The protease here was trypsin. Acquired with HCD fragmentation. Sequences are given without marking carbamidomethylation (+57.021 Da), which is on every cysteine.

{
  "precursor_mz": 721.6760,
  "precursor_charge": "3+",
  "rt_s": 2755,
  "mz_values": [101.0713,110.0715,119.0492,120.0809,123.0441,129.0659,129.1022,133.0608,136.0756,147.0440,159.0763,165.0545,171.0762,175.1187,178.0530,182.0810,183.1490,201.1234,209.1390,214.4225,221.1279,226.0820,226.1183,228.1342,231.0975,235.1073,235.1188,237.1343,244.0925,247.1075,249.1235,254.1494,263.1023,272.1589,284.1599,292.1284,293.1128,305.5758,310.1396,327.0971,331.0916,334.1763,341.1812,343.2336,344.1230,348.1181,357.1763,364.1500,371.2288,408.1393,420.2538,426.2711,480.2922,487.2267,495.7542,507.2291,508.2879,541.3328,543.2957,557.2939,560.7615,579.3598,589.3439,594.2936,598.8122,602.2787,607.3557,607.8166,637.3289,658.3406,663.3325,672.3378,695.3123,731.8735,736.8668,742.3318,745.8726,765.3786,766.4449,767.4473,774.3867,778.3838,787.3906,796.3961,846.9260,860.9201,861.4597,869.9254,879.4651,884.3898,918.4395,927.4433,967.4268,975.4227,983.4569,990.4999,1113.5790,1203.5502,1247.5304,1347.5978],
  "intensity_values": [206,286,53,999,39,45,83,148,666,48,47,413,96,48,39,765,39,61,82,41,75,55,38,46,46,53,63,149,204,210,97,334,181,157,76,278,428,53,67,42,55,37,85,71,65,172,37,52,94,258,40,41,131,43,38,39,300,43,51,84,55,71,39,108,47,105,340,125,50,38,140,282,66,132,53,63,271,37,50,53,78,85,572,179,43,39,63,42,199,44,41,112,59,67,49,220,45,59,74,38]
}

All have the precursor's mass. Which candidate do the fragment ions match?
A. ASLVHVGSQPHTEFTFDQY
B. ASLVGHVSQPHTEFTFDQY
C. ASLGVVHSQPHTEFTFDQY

A; ASLVHVGSQPHTEFTFDQY.

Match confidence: 0.99
Peak annotations: 101.0713 = immonium Q, 110.0715 = immonium H, 120.0809 = immonium F, 136.0756 = immonium Y, 159.0763 = b2, 182.0810 = y1, 201.1234 = int SL, 209.1390 = int VH-CO, 221.1279 = int FT-CO, 226.1183 = int QP, 231.0975 = int TE, 235.1073 = int FD-CO, 235.1188 = int PH, 237.1343 = int VH, 244.0925 = int DQ, 249.1235 = int FT, 254.1494 = b3-H2O, 263.1023 = int FD, 272.1589 = b3, 292.1284 = y2-H2O, 293.1128 = y2-NH3, 310.1396 = y2, 343.2336 = a4, 364.1500 = int TFD, 371.2288 = b4, 408.1393 = y3-NH3, 480.2922 = a5, 508.2879 = b5, 557.2939 = b11(2+), 579.3598 = a6, 589.3439 = b6-H2O, 598.8122 = b12-H2O(2+), 607.3557 = b6, 607.8166 = b12(2+), 663.3325 = b13-H2O(2+), 672.3378 = b13(2+), 736.8668 = b14-H2O(2+), 745.8726 = b14(2+), 787.3906 = b15-H2O(2+), 796.3961 = b15(2+), 860.9201 = b16-H2O(2+), 861.4597 = b9-H2O, 869.9254 = b16(2+), 879.4651 = b9, 918.4395 = b17-H2O(2+), 927.4433 = b17(2+), 1113.5790 = b11